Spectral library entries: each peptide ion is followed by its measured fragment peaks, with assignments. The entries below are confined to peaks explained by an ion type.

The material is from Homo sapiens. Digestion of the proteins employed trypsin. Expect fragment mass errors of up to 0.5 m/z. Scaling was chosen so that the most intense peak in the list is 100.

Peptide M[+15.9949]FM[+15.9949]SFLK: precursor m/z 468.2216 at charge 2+
147.0 18 y1
260.1 17 y2
267.0 38 a2
295.1 21 b2
442.0 35 b3
494.2 54 y4
495.3 10 y4 M+1
641.2 100 y5
642.4 37 y5 M+1
788.5 27 y6
789.3 50 b6
790.3 10 b6 M+1
ID confidence: 99%

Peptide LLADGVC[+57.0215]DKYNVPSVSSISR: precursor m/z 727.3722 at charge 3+
413.3 7 b4
416.8 58 y8²⁺
462.4 7 y4
470.3 3 b5
549.4 7 y5
604.6 9 y11²⁺
674.9 45 b12²⁺
735.5 8 y7
806.6 13 y14²⁺
832.6 100 y8
833.7 11 y8 M+1
884.5 7 y16²⁺
942.3 8 y17²⁺
1231.5 5 b11-H2O
1348.7 38 b12
1349.6 9 b12 M+1
ID confidence: 99%